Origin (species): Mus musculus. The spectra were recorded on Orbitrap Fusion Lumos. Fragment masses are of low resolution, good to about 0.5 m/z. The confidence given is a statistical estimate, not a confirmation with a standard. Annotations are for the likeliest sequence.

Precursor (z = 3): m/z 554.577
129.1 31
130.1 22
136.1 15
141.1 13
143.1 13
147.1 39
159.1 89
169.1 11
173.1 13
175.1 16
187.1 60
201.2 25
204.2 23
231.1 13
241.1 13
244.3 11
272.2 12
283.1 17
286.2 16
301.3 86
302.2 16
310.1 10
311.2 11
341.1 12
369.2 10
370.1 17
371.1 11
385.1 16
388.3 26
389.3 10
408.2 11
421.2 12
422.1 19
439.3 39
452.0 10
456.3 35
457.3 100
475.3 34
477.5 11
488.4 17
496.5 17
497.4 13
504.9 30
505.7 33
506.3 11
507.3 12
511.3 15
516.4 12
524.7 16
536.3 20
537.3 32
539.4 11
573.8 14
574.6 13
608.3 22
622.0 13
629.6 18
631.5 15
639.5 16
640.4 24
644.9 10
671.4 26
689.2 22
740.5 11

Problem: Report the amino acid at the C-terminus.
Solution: K, lysine.

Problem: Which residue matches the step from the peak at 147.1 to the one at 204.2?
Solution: A gap of 57.1 fits glycine (G), residue mass 57.0.

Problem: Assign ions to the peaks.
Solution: [(147.1, "y1"), (204.2, "y2"), (301.3, "y3"), (388.3, "y4"), (475.3, "y5"), (671.4, "y7"), (488.4, "y9^2"), (573.8, "y11^2"), (187.1, "b2"), (286.2, "b3"), (129.1, "y1-18"), (457.3, "y5-18"), (439.3, "y9-98^2"), (169.1, "b2-18"), (369.2, "b4-18"), (159.1, "a2")]

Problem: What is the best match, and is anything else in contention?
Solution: DAVTEGNHS(+79.97)PVSSPGK
Est. probability: 95%
Not ruled out: none found

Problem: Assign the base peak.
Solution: The signal at m/z 457.3 corresponds to y5-18, namely the last 5 residues (SSPGK), charge 1+ after loss of water.

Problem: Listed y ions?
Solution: y1, y2, y3, y4, y5, y7, y9 and y11.

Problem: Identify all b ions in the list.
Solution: b2 and b3.

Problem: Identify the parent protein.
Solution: A-kinase anchor protein SPHKAP (Sphkap, Q6NSW3), residues 1361 to 1376.